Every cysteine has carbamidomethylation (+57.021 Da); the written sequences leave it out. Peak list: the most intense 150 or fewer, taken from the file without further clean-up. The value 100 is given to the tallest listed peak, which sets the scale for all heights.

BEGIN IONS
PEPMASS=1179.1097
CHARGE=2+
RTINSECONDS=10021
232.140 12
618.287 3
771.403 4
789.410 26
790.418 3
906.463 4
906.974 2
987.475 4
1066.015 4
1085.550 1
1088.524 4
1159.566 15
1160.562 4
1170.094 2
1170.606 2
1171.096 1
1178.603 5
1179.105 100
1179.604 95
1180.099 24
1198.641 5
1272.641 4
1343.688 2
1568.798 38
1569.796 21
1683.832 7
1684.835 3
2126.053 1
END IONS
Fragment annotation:
232.140 → y2+
618.287 → y6+
987.475 → y10+
1088.524 → y11+
1159.566 → y12+
1272.641 → y13+
1343.688 → y14+
1568.798 → y16+
1683.832 → y17+
906.463 → y18++
1066.015 → y21++
789.410 → b7+
1085.550 → b10+
1198.641 → b11+
2126.053 → b21+
771.403 → b7-H2O+
1170.094 → precursor-H2O++
1179.105 → precursor++
790.418 → b7+ isotope
1160.562 → y12+ isotope
1170.606 → precursor-H2O++ isotope
1179.604 → precursor++ isotope
1180.099 → precursor++ 2nd isotope
1569.796 → y16+ isotope
1684.835 → y17+ isotope
Peptide matches: {"LLGFDKDPQAIATGQALAAEDGR": "99%"}
Mods: none
Chemical formula: C102H165N29O35
Theoretical neutral mass: 2356.2023 Da
Backbone bonds with an ion: 11 of 22
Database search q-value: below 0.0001
Protein match: Ribosomal RNA small subunit methyltransferase H (rsmH, Q88N84)
Residues: 53-75
Neutral mass: 2356.205 Da
Order not shown by the fragments: G3-D5, P8-Q9, G14-L17, A18-D21, G22-R23

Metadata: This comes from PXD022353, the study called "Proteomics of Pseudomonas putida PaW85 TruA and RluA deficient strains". Biological source: Pseudomonas putida KT2440. Recorded for this sample: strain: PaW85 (KT2440 isogenic); material: whole cells; genotype: wild type; medium: M9 glucose + casamino acids; time: mid-log phase. The protease used was trypsin. Mass spectrometer used: LTQ Orbitrap XL.